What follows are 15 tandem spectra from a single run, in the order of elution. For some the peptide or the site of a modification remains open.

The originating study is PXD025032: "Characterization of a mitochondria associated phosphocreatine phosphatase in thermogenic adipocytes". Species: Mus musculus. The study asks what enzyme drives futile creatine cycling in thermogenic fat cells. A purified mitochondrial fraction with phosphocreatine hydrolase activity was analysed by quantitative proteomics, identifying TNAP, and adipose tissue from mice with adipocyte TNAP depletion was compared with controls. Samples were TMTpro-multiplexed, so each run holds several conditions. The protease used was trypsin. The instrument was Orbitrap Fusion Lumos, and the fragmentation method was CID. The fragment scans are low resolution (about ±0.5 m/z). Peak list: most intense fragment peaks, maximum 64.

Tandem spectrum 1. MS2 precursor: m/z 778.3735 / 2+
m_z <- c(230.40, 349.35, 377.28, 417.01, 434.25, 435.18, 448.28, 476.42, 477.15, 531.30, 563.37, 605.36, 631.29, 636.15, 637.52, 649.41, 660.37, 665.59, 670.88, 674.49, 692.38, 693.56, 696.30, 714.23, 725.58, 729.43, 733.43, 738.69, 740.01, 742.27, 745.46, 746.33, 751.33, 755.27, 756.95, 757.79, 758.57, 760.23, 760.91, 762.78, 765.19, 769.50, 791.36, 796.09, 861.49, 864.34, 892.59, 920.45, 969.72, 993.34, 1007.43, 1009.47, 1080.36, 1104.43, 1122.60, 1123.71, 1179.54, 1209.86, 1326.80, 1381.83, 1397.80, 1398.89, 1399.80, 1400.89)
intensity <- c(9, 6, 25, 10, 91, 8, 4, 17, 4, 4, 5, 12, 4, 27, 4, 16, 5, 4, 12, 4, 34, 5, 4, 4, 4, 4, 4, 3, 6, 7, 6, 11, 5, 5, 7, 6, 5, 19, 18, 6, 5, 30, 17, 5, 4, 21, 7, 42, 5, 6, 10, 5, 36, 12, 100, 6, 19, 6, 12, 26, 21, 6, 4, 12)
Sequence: (tmt)-FVSQ(deam)VESDSGDR, 0.99
Ion assignments: y4+ (434.25); y6+ (636.15); y7+ (765.19); y8+ (864.34); y9+ (993.34); y10+ (1080.36); y11+ (1179.54); b1+ (377.28); b2+ (476.42); b3+ (563.37); b4+ (692.38); b5+ (791.36); b6+ (920.45); b7+ (1007.43); b8+ (1122.60); b11+ (1381.83); y5-H2O+ (531.30); b4-H2O+ (674.49); a1+ (349.35); a2+ (448.28); a6+ (892.59); precursor-H2O++ (769.50); y4+ iso1 (435.18); b4+ iso1 (693.56); b8+ iso1 (1123.71)

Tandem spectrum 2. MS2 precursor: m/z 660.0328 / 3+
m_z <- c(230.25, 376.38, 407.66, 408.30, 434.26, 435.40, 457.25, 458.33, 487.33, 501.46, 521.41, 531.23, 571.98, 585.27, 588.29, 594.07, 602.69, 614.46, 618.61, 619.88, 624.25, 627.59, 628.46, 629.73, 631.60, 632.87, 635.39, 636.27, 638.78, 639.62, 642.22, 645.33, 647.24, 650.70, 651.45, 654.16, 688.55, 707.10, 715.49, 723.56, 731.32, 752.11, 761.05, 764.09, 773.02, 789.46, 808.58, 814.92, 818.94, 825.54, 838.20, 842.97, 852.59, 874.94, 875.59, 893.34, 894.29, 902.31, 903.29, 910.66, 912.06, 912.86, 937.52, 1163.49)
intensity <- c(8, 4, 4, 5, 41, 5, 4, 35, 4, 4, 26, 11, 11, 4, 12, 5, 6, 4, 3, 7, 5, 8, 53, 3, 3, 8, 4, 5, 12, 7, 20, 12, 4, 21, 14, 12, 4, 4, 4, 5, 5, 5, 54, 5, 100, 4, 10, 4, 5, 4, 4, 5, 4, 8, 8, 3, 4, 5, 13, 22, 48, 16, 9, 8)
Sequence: (tmt)-LDK(tmt)PETLSSDASTR, 0.99
Ion assignments: y4+ (434.26); y6+ (636.27); y9+ (937.52); y11+ (1163.49); y12++ (761.05); b2+ (458.33); b3++ (408.30); b5++ (521.41); b6++ (571.98); b7++ (628.46); b9++ (715.49); b10++ (773.02); b11++ (808.58); y5-H2O+ (531.23); precursor-H2O+++ (654.16); y4+ iso1 (435.40)

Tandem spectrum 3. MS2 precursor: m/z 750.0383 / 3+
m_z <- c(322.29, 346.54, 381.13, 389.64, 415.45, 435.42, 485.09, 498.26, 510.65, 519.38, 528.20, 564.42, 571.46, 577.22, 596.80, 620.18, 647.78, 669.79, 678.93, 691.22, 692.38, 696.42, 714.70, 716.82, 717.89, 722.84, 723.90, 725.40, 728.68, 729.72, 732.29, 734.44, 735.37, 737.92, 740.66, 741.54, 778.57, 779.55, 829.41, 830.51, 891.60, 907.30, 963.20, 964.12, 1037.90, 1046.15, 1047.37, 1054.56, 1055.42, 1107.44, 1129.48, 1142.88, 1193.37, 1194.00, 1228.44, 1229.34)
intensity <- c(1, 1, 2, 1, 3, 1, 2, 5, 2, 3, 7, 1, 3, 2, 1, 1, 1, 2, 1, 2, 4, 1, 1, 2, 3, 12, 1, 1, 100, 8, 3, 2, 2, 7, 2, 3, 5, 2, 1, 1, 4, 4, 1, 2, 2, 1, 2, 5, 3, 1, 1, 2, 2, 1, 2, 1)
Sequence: (tmt)-ENM(ox)ASLQSSPQHQELFR with an M+1 precursor, 0.80 / anything else, 0.20
Ion assignments: y5+ (692.38); y6++ (415.45); y8+ (1054.56); y9++ (571.46); b6+ (891.60); y8+ iso1 (1055.42)

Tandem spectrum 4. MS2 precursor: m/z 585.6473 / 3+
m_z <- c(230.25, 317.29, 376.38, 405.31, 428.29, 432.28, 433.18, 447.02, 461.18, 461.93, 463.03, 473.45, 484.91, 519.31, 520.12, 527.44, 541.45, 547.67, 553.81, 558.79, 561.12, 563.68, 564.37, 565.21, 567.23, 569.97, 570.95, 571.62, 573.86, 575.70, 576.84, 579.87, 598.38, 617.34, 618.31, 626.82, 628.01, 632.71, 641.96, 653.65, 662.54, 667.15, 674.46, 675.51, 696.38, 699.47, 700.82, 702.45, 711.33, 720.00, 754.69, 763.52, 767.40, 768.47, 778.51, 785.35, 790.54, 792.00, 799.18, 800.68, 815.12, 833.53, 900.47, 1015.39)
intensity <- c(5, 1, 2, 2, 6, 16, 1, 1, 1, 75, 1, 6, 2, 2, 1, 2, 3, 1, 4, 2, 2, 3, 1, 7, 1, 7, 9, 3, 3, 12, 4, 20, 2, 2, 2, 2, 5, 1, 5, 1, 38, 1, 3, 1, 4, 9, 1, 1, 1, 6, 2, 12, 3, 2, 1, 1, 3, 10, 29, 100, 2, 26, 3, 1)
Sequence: no peptide assigned

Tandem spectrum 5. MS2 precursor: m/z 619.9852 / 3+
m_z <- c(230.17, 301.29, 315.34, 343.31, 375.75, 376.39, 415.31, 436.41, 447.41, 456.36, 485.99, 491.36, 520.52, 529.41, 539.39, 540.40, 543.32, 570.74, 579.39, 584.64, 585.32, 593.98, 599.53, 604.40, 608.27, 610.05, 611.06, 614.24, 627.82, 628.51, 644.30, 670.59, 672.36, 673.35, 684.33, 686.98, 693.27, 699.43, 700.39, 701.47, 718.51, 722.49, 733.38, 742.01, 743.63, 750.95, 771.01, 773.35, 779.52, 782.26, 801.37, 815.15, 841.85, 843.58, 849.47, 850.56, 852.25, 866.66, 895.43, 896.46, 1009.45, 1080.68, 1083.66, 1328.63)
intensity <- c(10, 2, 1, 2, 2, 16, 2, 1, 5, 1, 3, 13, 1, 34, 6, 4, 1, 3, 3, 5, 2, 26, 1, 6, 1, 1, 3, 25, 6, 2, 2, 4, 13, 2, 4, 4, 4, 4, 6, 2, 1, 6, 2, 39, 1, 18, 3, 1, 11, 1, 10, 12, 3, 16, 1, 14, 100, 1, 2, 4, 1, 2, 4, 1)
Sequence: not identified

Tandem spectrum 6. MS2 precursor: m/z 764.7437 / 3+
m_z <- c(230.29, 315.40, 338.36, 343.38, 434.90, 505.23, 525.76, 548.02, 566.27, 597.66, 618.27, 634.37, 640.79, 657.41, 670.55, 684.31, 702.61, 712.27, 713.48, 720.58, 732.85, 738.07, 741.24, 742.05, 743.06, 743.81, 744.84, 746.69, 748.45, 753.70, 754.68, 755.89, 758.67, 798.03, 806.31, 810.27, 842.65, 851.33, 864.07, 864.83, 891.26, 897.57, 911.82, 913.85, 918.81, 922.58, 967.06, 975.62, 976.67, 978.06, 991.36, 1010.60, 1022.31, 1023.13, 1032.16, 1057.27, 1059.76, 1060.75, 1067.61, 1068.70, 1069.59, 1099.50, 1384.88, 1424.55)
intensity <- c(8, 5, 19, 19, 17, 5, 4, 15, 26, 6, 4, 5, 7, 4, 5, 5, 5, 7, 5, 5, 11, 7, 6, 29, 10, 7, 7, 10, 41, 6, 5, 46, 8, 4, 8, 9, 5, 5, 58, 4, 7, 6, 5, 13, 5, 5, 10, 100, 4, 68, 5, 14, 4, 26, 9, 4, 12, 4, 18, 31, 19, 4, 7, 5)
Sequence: (tmt)-LPAK(tmt)PEVSSDEDVQ(deam)YR, 0.95
Ion assignments: y2+ (338.36); y4+ (566.27); y6+ (810.27); y9+ (1099.50); y12+ (1424.55); y15++ (975.62); b1+ (343.38); b4++ (434.90); b6++ (548.02); b7++ (597.66); b10++ (742.05); b11++ (806.31); b12++ (864.07); b13++ (913.85); b14++ (978.06); b15++ (1059.76); b10-H2O++ (732.85); a1+ (315.40)

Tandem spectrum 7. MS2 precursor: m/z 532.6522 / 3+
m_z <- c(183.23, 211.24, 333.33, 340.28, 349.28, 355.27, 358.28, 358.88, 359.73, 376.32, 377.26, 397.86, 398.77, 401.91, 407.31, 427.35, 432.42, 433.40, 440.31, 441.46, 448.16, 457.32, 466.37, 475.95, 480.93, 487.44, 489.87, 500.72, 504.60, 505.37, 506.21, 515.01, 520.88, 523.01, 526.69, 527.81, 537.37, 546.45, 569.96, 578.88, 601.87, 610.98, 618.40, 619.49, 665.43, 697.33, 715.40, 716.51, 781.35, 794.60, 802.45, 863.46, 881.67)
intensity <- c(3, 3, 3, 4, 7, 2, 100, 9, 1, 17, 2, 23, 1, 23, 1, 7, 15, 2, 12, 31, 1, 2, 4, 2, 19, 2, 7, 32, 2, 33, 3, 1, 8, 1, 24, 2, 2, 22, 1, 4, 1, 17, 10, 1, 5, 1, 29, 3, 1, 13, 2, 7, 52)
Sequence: (tmt)-PLPQESPIEK(tmt), 0.99
Ion assignments: y1+ (376.32); y2+ (505.37); y3+ (618.40); y4+ (715.40); y5+ (802.45); y5++ (401.91); y6++ (466.37); y8++ (578.88); b2+ (440.31); b4+ (665.43); b5+ (794.60); b5++ (397.86); b6+ (881.67); b6++ (441.46); b7++ (489.87); b8++ (546.45); b9++ (610.98); b6-H2O+ (863.46); b6-H2O++ (432.42); b7-H2O++ (480.93); y1-H2O+ or y4++ (358.28); precursor-H2O+++ (526.69); y1+ iso1 (377.26); y2+ iso1 (506.21); y3+ iso1 (619.49); y4+ iso1 (716.51)

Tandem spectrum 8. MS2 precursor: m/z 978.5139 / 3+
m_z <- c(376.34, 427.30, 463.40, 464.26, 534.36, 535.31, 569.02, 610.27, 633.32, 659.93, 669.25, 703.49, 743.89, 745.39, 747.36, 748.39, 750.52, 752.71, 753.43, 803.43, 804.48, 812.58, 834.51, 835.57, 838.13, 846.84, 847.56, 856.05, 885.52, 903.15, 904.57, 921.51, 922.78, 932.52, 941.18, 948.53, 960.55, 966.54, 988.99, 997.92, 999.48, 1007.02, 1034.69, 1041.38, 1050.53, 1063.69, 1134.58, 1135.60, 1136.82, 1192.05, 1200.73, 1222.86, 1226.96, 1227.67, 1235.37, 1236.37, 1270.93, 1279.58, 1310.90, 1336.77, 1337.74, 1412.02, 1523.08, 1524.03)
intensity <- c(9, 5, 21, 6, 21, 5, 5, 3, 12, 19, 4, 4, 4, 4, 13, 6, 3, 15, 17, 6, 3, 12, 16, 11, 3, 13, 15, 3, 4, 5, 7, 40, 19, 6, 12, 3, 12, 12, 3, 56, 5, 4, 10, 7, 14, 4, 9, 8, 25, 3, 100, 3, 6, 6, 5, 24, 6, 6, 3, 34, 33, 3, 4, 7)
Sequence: (tmt)-M(ox)SGDLSSN(deam)VTVSVTSSTISSNVASK(tmt), 0.35 / (tmt)-M(ox)SGDLSSNVTVSVTSSTISSNVASK(tmt) with an M+1 precursor, 0.35 / anything else, 0.30
Ion assignments, assuming the first: y1+ (376.34); y2+ (463.40); y3+ (534.36); y4+ (633.32); y5+ (747.36); y6+ (834.51); y7+ (921.51); y8+ (1034.69); y10+ (1222.86); y17++ (948.53); b18++ (1007.02); b19++ (1050.53); b22++ (1200.73); b23++ (1236.37); y7-NH3+ (904.57); b13-H2O++ (753.43); b15-H2O++ (847.56); b18-H2O++ (997.92); y3+ iso1 (535.31); y5+ iso1 (748.39); y6+ iso1 (835.57)

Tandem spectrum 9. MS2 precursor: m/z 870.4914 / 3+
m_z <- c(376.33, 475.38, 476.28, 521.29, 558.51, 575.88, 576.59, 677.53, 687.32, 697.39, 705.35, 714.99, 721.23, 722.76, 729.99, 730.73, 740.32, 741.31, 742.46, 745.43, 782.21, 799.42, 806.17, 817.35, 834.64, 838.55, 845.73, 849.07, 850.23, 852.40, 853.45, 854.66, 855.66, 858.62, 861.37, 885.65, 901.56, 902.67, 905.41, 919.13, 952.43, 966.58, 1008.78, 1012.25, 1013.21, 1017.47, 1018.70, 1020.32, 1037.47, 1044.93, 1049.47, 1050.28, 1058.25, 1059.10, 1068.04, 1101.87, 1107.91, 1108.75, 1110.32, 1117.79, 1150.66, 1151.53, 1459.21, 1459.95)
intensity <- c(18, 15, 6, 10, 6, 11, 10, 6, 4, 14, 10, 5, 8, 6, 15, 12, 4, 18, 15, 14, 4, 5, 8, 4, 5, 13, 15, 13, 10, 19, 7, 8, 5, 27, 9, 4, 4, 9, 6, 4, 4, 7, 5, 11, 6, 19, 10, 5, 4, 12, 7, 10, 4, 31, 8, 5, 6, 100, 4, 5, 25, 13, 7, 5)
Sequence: [+229.1629]-TSCPPPPQIPNTQVIETTVK[+229.1629] with an M+1 precursor, 0.80 / [+229.1629]-TSCPPPPQIPN[+0.9840]TQVIETTVK[+229.1629], 0.05 / anything else, 0.15
Either deamidation, or the instrument picked a heavier isotope.
Ion assignments, assuming the first: y1+ (376.33); y2+ (475.38); y4+ (677.53); y7+ (1018.70); y11++ (729.99); y17++ (1044.93); b3+ (521.29); b8+ (1037.47); b9+ (1150.66); b9++ (575.88); b14++ (845.73); b16++ (966.58); b17++ (1017.47); b18++ (1068.04); y3-H2O+ (558.51); y6-H2O+ (901.56); b5-H2O+ (697.39); y2+ iso1 (476.28); b9+ iso1 (1151.53)

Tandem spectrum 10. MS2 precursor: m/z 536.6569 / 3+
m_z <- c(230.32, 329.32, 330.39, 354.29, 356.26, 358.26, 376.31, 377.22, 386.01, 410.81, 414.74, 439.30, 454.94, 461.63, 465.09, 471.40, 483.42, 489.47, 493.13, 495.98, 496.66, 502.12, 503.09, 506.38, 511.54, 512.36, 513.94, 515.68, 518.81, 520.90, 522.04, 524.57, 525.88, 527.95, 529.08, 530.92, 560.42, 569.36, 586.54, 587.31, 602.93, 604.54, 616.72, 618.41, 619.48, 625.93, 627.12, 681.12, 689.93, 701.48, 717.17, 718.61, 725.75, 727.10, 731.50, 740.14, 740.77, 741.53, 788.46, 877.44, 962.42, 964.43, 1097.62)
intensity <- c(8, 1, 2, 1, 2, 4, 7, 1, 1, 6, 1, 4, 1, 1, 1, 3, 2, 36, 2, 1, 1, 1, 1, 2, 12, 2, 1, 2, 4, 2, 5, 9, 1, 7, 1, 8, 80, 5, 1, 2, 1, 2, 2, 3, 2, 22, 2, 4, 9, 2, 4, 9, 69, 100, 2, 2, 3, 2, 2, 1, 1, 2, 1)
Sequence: unknown

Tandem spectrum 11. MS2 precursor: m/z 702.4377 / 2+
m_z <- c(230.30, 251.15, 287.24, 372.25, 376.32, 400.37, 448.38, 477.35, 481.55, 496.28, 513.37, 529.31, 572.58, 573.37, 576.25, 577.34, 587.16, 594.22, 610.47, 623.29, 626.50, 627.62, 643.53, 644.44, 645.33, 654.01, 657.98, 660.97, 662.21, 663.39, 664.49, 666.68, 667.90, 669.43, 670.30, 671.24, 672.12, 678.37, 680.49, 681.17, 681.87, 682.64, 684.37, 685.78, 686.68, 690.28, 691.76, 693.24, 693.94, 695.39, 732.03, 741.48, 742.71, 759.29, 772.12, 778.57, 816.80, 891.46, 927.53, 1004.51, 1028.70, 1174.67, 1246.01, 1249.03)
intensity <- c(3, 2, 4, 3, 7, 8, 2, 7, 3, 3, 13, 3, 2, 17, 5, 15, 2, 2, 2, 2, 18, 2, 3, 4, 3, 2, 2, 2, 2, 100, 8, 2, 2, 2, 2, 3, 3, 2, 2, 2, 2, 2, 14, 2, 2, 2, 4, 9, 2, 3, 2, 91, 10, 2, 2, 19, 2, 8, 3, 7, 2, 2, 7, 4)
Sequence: (tmt)-GILLN(deam)WTK(tmt), 0.99
Ion assignments: y1+ (376.32); y2+ (477.35); y3+ (663.39); y4+ (778.57); y5+ (891.46); b1+ (287.24); b2+ (400.37); b3+ (513.37); b4+ (626.50); b5+ (741.48); b6+ (927.53); b7+ (1028.70); a2+ (372.25); precursor-H2O++ (693.24); b4+ iso1 (627.62); y3+ iso1 (664.49)

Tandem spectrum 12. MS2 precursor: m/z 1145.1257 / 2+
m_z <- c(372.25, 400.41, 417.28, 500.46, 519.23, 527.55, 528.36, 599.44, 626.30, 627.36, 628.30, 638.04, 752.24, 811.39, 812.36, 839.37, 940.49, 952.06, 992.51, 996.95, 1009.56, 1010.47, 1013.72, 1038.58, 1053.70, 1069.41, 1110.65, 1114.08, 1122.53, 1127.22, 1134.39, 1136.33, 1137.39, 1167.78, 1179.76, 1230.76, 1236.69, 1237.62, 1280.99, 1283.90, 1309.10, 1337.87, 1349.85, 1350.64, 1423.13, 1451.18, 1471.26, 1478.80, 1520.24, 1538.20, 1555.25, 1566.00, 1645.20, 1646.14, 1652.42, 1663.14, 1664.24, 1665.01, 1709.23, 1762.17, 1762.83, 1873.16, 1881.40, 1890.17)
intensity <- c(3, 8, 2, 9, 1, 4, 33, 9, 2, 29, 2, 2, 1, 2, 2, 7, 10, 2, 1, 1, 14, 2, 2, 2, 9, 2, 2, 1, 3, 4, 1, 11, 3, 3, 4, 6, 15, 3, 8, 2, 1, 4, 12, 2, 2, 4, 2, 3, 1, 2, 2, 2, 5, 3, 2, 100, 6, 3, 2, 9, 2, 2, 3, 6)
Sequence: (tmt)-GLQVPSELGGLGLSNTQYAR, 0.99
Ion assignments: y7+ (839.37); y9+ (1009.56); y10+ (1122.53); y11+ (1179.76); y12+ (1236.69); y13+ (1349.85); y14+ (1478.80); y15+ (1566.00); y16+ (1663.14); y17+ (1762.17); y18+ (1890.17); b2+ (400.41); b3+ (528.36); b4+ (627.36); b7+ (940.49); b8+ (1053.70); b9+ (1110.65); b10+ (1167.78); b11+ (1280.99); b12+ (1337.87); b13+ (1451.18); a2+ (372.25); a3+ (500.46); a4+ (599.44); precursor-H2O++ (1136.33); b4+ iso1 (628.30); y9+ iso1 (1010.47); y12+ iso1 (1237.62); y16+ iso1 (1664.24)

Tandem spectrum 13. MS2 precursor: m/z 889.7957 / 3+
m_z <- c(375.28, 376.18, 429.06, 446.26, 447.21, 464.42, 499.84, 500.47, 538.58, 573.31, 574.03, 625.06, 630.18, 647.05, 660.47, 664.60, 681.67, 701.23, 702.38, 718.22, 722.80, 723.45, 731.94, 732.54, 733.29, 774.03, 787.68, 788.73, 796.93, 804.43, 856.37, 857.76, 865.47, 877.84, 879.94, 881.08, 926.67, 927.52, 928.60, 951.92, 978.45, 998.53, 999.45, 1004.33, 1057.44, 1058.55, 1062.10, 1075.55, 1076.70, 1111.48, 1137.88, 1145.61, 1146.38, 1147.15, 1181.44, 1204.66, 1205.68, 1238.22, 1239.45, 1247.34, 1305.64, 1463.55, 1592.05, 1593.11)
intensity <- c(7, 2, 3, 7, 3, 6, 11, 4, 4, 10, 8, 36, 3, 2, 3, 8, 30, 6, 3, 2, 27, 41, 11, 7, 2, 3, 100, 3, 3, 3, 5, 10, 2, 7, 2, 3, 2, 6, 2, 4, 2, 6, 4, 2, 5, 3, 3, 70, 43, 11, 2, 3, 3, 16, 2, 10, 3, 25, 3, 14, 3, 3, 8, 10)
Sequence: [+229.1629]-VASGQALAAFCLTEPSSGSDVASIR with an M+1 precursor, 0.90
Ion assignments: y3+ (375.28); y6+ (660.47); y8+ (804.43); y10+ (978.45); y11+ (1075.55); y12+ (1204.66); y13+ (1305.64); b8+ (927.52); b9++ (499.84); b10+ (1145.61); b10++ (573.31); b11++ (625.06); b12++ (681.67); b13++ (731.94); b21++ (1111.48); b13-H2O++ (722.80); b14-H2O++ (787.68); y3+ iso1 (376.18); b8+ iso1 (928.60); y11+ iso1 (1076.70); y12+ iso1 (1205.68)

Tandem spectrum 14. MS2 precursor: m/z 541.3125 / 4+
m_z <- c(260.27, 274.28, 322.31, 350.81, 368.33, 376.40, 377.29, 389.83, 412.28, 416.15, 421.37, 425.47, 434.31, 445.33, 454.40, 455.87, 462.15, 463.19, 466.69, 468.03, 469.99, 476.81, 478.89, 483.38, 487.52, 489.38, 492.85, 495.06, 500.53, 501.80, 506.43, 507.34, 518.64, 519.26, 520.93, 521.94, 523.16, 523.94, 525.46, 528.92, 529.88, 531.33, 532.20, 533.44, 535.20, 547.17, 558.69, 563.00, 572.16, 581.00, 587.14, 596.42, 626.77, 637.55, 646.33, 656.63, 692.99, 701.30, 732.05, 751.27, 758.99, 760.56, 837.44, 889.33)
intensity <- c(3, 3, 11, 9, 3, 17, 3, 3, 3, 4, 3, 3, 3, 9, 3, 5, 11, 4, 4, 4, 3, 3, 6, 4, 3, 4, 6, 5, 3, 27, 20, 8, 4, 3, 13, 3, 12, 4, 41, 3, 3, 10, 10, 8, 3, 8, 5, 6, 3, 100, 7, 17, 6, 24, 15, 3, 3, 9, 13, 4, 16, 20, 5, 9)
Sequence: (tmt)-M(ox)GLVDQLVEPLGPGIK(tmt) with a sodium ion in place of a proton (+21.982 Da); the site is not settled, 0.90
Ion assignments: y1+ (376.40); y2+ (489.38); y4++ (322.31); y5++ (350.81); y8++ (531.33); y9++ (581.00); y10++ (637.55); y11++ (701.30); y12++ (758.99); b3+ (547.17); b4+ (646.33); b6+ (889.33); b6++ (445.33); b11++ (732.05); b12++ (760.56); b2-H2O+ (416.15); a3+ (519.26)

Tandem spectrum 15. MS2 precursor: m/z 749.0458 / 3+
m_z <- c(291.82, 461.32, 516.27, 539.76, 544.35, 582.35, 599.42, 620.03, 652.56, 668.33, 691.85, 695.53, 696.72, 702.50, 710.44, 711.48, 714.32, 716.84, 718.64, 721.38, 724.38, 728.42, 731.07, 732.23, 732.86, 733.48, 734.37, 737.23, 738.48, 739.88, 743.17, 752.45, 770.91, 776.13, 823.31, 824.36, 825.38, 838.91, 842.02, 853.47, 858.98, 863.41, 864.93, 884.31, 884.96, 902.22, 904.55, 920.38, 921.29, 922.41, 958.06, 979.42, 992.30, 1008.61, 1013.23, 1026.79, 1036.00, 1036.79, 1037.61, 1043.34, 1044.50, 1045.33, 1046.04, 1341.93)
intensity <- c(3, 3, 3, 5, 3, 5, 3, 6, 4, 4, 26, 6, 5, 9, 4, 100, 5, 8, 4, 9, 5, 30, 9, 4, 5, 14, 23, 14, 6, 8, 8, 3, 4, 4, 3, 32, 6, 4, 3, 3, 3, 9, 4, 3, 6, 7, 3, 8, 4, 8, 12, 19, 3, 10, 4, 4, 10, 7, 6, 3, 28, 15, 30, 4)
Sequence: (tmt)-THNLEPYFESFINNLR plus a sodium ion in place of a proton (+21.982 Da), site not determined, 0.90
Ion assignments: y4+ (516.27); y7+ (863.41); y11++ (711.48); y15++ (958.06); b3+ (582.35); b3++ (291.82); b4+ (695.53); b5+ (824.36); b6++ (461.32); b9++ (691.85); b13++ (922.41); b14++ (979.42); b15++ (1036.00); y11-H2O++ (702.50); b6-NH3+ (904.55); b5+ iso1 (825.38)